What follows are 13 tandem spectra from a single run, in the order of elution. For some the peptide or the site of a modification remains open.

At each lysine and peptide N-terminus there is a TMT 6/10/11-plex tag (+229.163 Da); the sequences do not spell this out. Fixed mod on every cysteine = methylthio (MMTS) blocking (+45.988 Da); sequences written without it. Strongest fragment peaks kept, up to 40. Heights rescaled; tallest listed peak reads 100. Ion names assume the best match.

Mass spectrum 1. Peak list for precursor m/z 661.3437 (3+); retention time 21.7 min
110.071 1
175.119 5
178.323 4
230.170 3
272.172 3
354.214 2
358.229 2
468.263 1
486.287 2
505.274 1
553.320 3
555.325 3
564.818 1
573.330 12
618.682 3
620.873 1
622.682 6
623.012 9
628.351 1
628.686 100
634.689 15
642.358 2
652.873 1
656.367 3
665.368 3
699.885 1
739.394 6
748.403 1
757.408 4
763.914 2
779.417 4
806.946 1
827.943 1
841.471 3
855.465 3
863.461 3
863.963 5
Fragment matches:
175.119,y1+
555.325,y5+
642.358,y6+
779.417,y7+
468.263,y8++
358.229,b1+
486.287,b2+
354.214,y3-NH3+
564.818,y10-NH3++
656.367,y12-H3PO4++
699.885,y13-H3PO4++
763.914,y14-H3PO4++
739.394,b5-H3PO4+
553.320,b8-H3PO4++
665.368,b10-H3PO4++
757.408,b12-H3PO4++
855.465,b14-H3PO4++
628.686,p-H3PO4+++
110.071,immonium H
230.170,cleaved tag
Putative IDs:
#1 QQSPS[+79.9663]PIRHSPSPVR (85%)
#2 QQS[+79.9663]PSPIRHSPSPVR (15%)
The peaks do not settle the modification site.
Modifications: phosphorylation on S5
Intensity explained: 68%
Bonds covered: 7 of 14
From protein: Titin (Ttn, A2ASS6)
Taxon: Mus musculus
Measured neutral mass: 1981.009 Da

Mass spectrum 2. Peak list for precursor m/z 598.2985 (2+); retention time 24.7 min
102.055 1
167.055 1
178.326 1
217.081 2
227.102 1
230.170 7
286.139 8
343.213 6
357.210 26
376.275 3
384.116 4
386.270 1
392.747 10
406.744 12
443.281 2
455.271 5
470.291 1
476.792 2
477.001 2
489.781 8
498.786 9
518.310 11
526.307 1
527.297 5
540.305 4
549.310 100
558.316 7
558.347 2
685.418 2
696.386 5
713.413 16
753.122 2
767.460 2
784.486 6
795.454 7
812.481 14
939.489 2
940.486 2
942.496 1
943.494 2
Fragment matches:
384.116,y3+
386.270,b1+
713.413,b4+
357.210,b4++
812.481,b5+
406.744,b5++
455.271,b6++
102.055,y1-H2O+
286.139,y3-H3PO4+
470.291,b2-NH3+
696.386,b4-NH3+
795.454,b5-NH3+
489.781,b7-H3PO4++
685.418,a4+
784.486,a5+
549.310,p-H3PO4++
227.102,int PE
230.170,cleaved tag
Putative IDs:
#1 RTPEVPS[+79.9663]T (90%)
#2 RTPEVPST[+79.9663] (10%)
The peaks do not settle the modification site.
Modifications: phosphorylation on S7
Intensity explained: 74%
Bonds covered: 4 of 7
From protein: G-protein coupled receptor 157 (Gpr157, Q8C206)
Taxon: Mus musculus
Measured neutral mass: 1194.582 Da

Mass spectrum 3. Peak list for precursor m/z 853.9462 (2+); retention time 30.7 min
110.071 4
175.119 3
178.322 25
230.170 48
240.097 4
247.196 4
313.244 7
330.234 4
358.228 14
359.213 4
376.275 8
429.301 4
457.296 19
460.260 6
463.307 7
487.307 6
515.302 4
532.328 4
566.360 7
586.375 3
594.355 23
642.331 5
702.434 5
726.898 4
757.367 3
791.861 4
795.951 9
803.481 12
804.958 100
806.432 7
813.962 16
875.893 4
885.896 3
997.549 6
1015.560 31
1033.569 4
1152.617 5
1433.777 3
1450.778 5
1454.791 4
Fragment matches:
376.275,y1+
463.307,y2+
358.228,b1+
457.296,b2+
594.355,b3+
806.432,b5+
532.328,y3-H3PO4+
702.434,y5-H3PO4+
803.481,y6-H3PO4+
1015.560,y8-H3PO4+
1152.617,y9-H3PO4+
330.234,a1+
429.301,a2+
566.360,a3+
804.958,p-H3PO4++
110.071,immonium H
230.170,cleaved tag
Putative IDs:
#1 QVHPDTGIS[+79.9663]SK (95%)
Modifications: phosphorylation on S9
Intensity explained: 69%
Bonds covered: 6 of 10
Measured neutral mass: 1705.878 Da

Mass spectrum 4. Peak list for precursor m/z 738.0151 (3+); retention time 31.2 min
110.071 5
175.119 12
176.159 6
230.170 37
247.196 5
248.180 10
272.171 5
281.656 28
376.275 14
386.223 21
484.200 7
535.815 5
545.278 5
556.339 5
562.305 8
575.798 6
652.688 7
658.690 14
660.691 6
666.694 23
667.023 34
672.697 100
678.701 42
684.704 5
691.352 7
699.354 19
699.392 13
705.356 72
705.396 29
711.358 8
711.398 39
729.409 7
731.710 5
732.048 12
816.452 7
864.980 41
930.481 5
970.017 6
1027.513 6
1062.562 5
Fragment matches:
175.119,y1+
562.305,y5+
281.656,y5++
545.278,y5-NH3+
930.481,y9-H3PO4+
556.339,b3-H3PO4+
705.356,p-H3PO4+++
230.170,cleaved tag
Putative IDs:
#1 S[+79.9663]RTASLTSAAS[+79.9663]IDGSRSR (15%)
#2 SRTAS[+79.9663]LTSAAS[+79.9663]IDGSRSR (10%)
#3 SRT[+79.9663]ASLTSAAS[+79.9663]IDGSRSR (5%)
#4 S[+79.9663]RTASLTS[+79.9663]AASIDGSRSR (5%)
The peaks do not settle the modification site.
Measured neutral mass: 2211.023 Da

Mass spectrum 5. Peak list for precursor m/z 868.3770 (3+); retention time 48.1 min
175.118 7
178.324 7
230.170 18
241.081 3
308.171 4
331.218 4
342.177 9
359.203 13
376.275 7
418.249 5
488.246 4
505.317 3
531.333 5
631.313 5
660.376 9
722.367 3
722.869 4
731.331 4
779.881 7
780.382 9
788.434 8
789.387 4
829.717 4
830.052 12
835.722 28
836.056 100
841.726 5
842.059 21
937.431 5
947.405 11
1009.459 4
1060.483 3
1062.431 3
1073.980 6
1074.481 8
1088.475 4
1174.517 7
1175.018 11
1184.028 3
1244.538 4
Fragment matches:
175.118,y1+
359.203,y3+
488.246,y4+
731.331,y6+
947.405,y8+
1062.431,y9+
331.218,b1+
418.249,b2+
531.333,b3+
660.376,b4+
788.434,b5+
937.431,b6+
631.313,b9++
342.177,y3-NH3+
1244.538,y11-H3PO4+
722.367,b11-H3PO4++
779.881,b12-H3PO4++
1009.459,b16-H3PO4++
1073.980,b17-H3PO4++
835.722,p-H3PO4+++
230.170,cleaved tag
722.869,b11-H3PO4++ isotope
780.382,b12-H3PO4++ isotope
1074.481,b17-H3PO4++ isotope
Putative IDs:
#1 TSLEQCPARLS[+79.9663]DSENEEPSR (99%)
Modifications: phosphorylation on S11
Intensity explained: 48%
Bonds covered: 13 of 19
From protein: E3 ubiquitin-protein ligase RNF169 (Rnf169, E9Q7F2)
Taxon: Mus musculus
Measured neutral mass: 2602.109 Da

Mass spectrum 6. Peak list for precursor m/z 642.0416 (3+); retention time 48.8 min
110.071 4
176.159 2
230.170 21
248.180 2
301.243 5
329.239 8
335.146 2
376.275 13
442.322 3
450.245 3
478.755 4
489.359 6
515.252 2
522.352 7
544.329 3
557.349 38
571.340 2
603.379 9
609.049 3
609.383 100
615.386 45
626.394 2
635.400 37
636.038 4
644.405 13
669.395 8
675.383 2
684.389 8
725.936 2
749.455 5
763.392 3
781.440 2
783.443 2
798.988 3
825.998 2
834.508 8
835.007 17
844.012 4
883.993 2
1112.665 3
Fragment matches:
376.275,y1+
489.359,y2+
571.340,y6++
684.389,y8++
329.239,b1+
442.322,b2+
557.349,b3+
783.443,b5+
522.352,y6-H3PO4++
635.400,y8-H3PO4++
675.383,y8-H2O++
749.455,y10-H3PO4++
669.395,b9-H3PO4++
725.936,b10-H3PO4++
301.243,a1+
609.383,p-H3PO4+++
636.038,p-H2O+++
544.329,int EGK
230.170,cleaved tag
Putative IDs:
#1 VLDPEGKGT[+79.9663]IK (99%)
Modifications: phosphorylation on T9
Intensity explained: 67%
Bonds covered: 6 of 10
Measured neutral mass: 1923.103 Da

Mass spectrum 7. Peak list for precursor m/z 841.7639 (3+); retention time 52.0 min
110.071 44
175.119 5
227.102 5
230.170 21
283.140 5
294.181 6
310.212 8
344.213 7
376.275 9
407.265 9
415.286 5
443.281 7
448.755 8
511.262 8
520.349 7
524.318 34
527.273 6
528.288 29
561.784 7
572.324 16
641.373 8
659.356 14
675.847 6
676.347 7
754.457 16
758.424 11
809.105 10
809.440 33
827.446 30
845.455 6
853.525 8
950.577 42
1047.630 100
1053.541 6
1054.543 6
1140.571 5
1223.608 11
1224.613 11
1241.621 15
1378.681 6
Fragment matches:
175.119,y1+
528.288,y5+
641.373,y6+
754.457,y7+
853.525,y8+
950.577,y9+
1047.630,y10+
524.318,y10++
344.213,b1+
443.281,b2+
572.324,b3+
659.356,b4+
758.424,b5+
511.262,y5-NH3+
827.446,b6-H3PO4+
1053.541,b8-H3PO4+
1140.571,b9-H3PO4+
1241.621,b10-H3PO4+
1378.681,b11-H3PO4+
415.286,a2+
809.105,p-H3PO4+++
227.102,int PE
283.140,int PGQ
294.181,int PPV
310.212,int PVL
407.265,int PPVL
520.349,int PPVLL
110.071,immonium H
230.170,cleaved tag
1054.543,b8-H3PO4+ isotope
Putative IDs:
#1 NVESVS[+79.9663]PESTHPPVLLPGQAR (75%)
#2 NVESVSPES[+79.9663]THPPVLLPGQAR (20%)
The peaks do not settle the modification site.
Measured neutral mass: 2522.270 Da

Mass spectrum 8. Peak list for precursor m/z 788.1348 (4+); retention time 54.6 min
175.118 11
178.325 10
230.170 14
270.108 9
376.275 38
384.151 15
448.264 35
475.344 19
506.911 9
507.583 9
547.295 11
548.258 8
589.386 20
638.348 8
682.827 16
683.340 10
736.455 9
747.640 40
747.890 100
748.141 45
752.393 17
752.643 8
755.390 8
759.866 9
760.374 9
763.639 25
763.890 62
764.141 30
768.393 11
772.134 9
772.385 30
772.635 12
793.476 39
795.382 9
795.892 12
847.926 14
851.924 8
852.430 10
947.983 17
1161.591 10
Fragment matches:
175.118,y1+
448.264,y7++
683.340,y11++
847.926,y14++
947.983,y16++
795.892,y13-NH3++
763.639,p-H3PO4++++
772.134,p-CH4SO++++
230.170,cleaved tag
763.890,p-H3PO4++++ isotope
764.141,p-H3PO4++++ 2nd isotope
772.385,p-CH4SO++++ isotope
772.635,p-CH4SO++++ 2nd isotope
Putative IDs:
#1 M[+15.9949]S[+79.9663]REPTLDSISELPEEDSRVQHLR (45%)
#2 M[+15.9949]SREPT[+79.9663]LDSISELPEEDSRVQHLR (10%)
The peaks do not settle the modification site.
Measured neutral mass: 3148.510 Da

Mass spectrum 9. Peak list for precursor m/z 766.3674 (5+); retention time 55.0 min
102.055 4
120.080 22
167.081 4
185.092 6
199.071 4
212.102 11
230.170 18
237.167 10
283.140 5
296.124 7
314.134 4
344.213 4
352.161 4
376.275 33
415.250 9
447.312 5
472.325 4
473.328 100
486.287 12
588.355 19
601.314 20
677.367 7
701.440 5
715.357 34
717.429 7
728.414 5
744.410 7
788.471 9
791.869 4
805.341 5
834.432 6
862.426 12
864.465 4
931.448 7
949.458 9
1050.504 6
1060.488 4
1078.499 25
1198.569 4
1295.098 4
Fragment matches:
376.275,y1+
473.328,y2+
237.167,y2++
588.355,y3+
701.440,y4+
788.471,y5+
344.213,b1+
415.250,b2+
486.287,b3+
601.314,b4+
715.357,b5+
862.426,b6+
949.458,b7+
1078.499,b8+
931.448,b7-H2O+
1060.488,b8-H2O+
1295.098,b23-H3PO4++
834.432,a6+
1050.504,a8+
167.081,int PS-H2O
185.092,int PS
212.102,int PN
283.140,int APN
296.124,int SEP-H2O
314.134,int SEP
102.055,immonium E
120.080,immonium F
230.170,cleaved tag
Putative IDs:
#1 NAADNFSEPSES[+79.9663]SGAITARDEIDAPNASLDPK (25%)
#2 NAADNFSEPSESS[+79.9663]GAITARDEIDAPNASLDPK (25%)
#3 NAADNFSEPS[+79.9663]ESSGAITARDEIDAPNASLDPK (25%)
#4 NAADNFSEPSESSGAIT[+79.9663]ARDEIDAPNASLDPK (15%)
The peaks do not settle the modification site.
From protein: Titin (Ttn, A2ASS6)
Taxon: Mus musculus
Measured neutral mass: 3826.801 Da

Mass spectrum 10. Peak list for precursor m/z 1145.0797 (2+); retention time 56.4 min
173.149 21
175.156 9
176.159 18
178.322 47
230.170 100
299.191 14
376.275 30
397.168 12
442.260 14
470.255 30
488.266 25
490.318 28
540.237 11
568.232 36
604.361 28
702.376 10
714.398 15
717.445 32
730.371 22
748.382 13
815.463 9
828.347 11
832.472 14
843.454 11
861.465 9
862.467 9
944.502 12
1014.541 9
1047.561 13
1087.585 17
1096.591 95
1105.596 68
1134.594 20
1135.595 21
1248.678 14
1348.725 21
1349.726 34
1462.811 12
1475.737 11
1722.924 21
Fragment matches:
376.275,y1+
490.318,y2+
604.361,y3+
717.445,y4+
832.472,y5+
1047.561,y7+
1134.594,y8+
1348.725,y10+
861.465,y13++
397.168,b1+
568.232,b3+
828.347,b5+
470.255,b3-H3PO4+
730.371,b5-H3PO4+
843.454,b6-H3PO4+
944.502,b7-H3PO4+
540.237,a3+
230.170,cleaved tag
1135.595,y8+ isotope
1349.726,y10+ isotope
Putative IDs:
#1 S[+79.9663]GNPYITLSSQDINNK (99%)
Modifications: phosphorylation on S1
Intensity explained: 52%
Bonds covered: 11 of 15
From protein: Alpha-actinin-3 (Actn3, O88990)
Taxon: Mus musculus
Measured neutral mass: 2288.145 Da

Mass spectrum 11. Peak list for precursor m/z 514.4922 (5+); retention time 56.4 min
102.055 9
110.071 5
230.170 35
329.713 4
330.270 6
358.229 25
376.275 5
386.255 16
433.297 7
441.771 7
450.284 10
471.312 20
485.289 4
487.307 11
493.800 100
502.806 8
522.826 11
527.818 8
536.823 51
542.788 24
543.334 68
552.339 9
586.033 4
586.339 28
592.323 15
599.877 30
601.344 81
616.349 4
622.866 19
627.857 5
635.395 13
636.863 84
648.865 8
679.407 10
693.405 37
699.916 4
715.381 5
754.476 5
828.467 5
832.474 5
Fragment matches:
376.275,y1+
433.297,y2+
542.788,y7++
592.323,y8++
648.865,y9++
358.229,b1+
471.312,b2+
586.339,b3+
715.381,b4+
536.823,b5++
601.344,b6++
636.863,b7++
693.405,b8++
329.713,y4-H3PO4++
386.255,y5-H3PO4++
450.284,y6-H3PO4++
493.800,y7-H3PO4++
543.334,y8-H3PO4++
599.877,y9-H3PO4++
635.395,y10-H3PO4++
699.916,y11-H3PO4++
527.818,b5-H2O++
627.857,b7-H2O++
487.307,int EK
616.349,int EKE
102.055,immonium E
230.170,cleaved tag
Putative IDs:
#1 QLDEKEALVSQLS[+79.9663]RGK (98%)
Modifications: phosphorylation on S13
Intensity explained: 88%
Bonds covered: 11 of 15
From protein: Myosin-2 (Myh2, G3UW82)
Taxon: Mus musculus
Measured neutral mass: 2567.425 Da

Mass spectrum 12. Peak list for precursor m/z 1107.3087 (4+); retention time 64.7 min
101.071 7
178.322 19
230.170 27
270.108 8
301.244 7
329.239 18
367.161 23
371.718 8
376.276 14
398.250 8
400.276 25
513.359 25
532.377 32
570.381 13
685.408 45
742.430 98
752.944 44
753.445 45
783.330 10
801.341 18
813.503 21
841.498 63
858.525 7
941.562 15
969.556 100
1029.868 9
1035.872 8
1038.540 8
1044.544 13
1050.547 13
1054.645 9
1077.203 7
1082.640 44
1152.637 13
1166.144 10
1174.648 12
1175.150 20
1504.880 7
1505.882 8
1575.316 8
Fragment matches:
376.276,y1+
532.377,y2+
398.250,y7+++
1504.880,y11+
752.944,y11++
329.239,b1+
400.276,b2+
513.359,b3+
570.381,b4+
685.408,b5+
742.430,b6+
841.498,b7+
969.556,b8+
1082.640,b9+
1174.648,y20-H3PO4++
301.244,a1+
813.503,a7+
941.562,a8+
1054.645,a9+
270.108,int PGD
367.161,int PPGD
101.071,immonium Q
230.170,cleaved tag
753.445,y11++ isotope
1175.150,y20-H3PO4++ isotope
1505.882,y11+ isotope
Putative IDs:
#1 VALGDGVQLPPGDYSTT[+79.9663]PGGTLFSTT[+79.9663]PGGTRIIYDRK (25%)
#2 VALGDGVQLPPGDYS[+79.9663]TTPGGTLFSTT[+79.9663]PGGTRIIYDRK (10%)
#3 VALGDGVQLPPGDYSTT[+79.9663]PGGTLFS[+79.9663]TTPGGTRIIYDRK (10%)
#4 VALGDGVQLPPGDY[+79.9663]STTPGGTLFSTT[+79.9663]PGGTRIIYDRK (10%)
The peaks do not settle the modification site.
Measured neutral mass: 4425.206 Da

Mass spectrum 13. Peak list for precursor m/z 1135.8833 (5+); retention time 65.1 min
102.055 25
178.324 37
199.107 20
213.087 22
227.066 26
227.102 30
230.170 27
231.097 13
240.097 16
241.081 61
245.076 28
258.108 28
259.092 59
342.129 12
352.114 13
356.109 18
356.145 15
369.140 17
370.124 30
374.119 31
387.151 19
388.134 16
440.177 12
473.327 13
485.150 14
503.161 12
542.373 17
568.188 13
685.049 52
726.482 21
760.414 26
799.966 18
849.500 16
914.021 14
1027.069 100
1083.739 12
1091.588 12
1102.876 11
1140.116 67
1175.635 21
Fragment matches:
473.327,y2+
726.482,y4+
1083.739,y5+
542.373,y5++
799.966,y9++
849.500,y10++
914.021,y11++
102.055,immonium E
230.170,cleaved tag
Putative IDs:
#1 M[+15.9949]S[+79.9663]DEET[+79.9663]EQVEEQYEEEEEAQEEEVQEEEEVQEEEKPRPK (35%)
#2 M[+15.9949]S[+79.9663]DEETEQVEEQY[+79.9663]EEEEEAQEEEVQEEEEVQEEEKPRPK (20%)
#3 M[+15.9949]SDEET[+79.9663]EQVEEQY[+79.9663]EEEEEAQEEEVQEEEEVQEEEKPRPK (5%)
The peaks do not settle the modification site.
Measured neutral mass: 5674.380 Da

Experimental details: The sample was obtained from Mus musculus. Experimental condition: strain: C57BL/6J; material: quadriceps muscle; extract: TiO2 phosphopeptide enrichment (acetyl-lysine flow-through); sex: female; mixed groups: young, aged, aged + Corylin, pooled reference. Proteins were digested with trypsin. The peptides were measured on Orbitrap Fusion Lumos.